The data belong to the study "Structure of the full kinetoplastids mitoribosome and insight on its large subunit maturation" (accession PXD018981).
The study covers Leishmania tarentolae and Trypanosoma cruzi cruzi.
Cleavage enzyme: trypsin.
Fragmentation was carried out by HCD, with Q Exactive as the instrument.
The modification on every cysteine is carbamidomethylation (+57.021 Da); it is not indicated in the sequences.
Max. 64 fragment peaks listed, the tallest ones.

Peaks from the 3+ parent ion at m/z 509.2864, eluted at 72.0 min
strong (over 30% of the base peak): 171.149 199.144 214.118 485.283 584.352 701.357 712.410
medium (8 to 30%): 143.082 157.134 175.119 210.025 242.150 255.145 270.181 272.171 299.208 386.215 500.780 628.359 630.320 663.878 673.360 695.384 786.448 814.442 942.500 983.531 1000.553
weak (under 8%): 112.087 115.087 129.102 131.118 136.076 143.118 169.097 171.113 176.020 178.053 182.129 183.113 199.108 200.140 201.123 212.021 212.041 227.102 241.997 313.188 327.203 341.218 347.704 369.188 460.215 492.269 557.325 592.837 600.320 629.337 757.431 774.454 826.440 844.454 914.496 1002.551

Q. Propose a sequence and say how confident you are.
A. TSRDLGAIQVVNPR (near certain)

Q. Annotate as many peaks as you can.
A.
m/z 112.087: R-NH3 immonium
m/z 143.118: int(LG-CO)
m/z 171.113: int(LG)
m/z 175.119: y1
m/z 214.118: int(VN)
m/z 242.150: int(IQ)
m/z 255.145: y2-NH3
m/z 272.171: y2
m/z 313.188: int(AIQ)
m/z 327.203: int(QVV)
m/z 369.188: y3-NH3
m/z 386.215: y3
m/z 460.215: b4
m/z 485.283: y4
m/z 584.352: y5
m/z 630.320: b6
m/z 673.360: a7
m/z 695.384: y6-NH3
m/z 701.357: b7
m/z 712.410: y6
m/z 786.448: a8
m/z 814.442: b8
m/z 942.500: b9
Another precursor seems to contribute: VVAAAIPETGVSVRR (3+), giving b2 199.144, b3 270.181, b4 341.218, y7 774.454, y9 1000.553